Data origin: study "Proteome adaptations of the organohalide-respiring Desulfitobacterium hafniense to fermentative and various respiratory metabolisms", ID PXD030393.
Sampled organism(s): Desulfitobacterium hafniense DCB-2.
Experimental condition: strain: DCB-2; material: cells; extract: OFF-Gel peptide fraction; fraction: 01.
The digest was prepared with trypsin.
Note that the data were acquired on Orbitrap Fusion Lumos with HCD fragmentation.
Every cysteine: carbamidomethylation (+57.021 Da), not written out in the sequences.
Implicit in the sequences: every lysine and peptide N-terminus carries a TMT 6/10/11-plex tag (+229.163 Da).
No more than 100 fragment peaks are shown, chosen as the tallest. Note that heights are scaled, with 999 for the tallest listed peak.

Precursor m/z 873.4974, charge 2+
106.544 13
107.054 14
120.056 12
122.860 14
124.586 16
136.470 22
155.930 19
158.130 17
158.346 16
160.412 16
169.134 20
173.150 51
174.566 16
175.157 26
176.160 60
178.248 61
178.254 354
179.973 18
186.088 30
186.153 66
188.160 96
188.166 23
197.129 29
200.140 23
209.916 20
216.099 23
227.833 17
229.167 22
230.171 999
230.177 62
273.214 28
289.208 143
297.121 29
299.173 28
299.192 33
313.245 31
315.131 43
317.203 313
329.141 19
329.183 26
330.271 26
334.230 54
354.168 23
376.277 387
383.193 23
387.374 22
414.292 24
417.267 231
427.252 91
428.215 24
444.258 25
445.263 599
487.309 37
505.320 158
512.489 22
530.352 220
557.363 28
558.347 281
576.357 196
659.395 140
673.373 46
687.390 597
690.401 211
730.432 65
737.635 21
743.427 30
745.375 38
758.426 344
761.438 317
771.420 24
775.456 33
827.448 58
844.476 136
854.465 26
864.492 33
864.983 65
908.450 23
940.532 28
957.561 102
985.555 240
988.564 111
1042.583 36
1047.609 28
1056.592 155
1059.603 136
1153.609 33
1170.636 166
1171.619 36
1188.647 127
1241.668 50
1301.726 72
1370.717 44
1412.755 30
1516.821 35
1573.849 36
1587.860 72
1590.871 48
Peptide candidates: {"SQIEANIANAEK": 0.99}
PTMs: only the fixed ones | Explained intensity: 77% | Bond coverage: 10 of 11 | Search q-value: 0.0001 | From protein: ATP synthase subunit b (atpF, Q24MN7) | Position in protein: 41-52 | Taxon: Desulfitobacterium hafniense | Neutral mass: 1744.980 Da | Order not shown by the fragments: N6-I7
Assigned peaks: AN internal 186.088; intact tag 230.171; a1 289.208; EAN-H2O internal 297.121; ANI internal 299.173; EAN internal 315.131; b1 317.203; y1 376.277; a2 417.267; b2-H2O 427.252; IEAN internal 428.215; b2 445.263; y2-H2O 487.309; y2 505.320; a3 530.352; b3 558.347; y3 576.357; a4 659.395; y4-NH3 673.373; b4 687.390; y4 690.401; a5 730.432; y5-H2O 743.427; b5 758.426; y5 761.438; b6-H2O 854.465; precursor-H2O^2 864.492; precursor-NH3^2 864.983; a7 957.561; b7 985.555; y7 988.564; y8-NH3 1042.583; b8 1056.592; y8 1059.603; b9-NH3 1153.609; b9 1170.636; y9-NH3 1171.619; y9 1188.647; b10 1241.668; y10 1301.726; b11 1370.717; y11-NH3 1412.755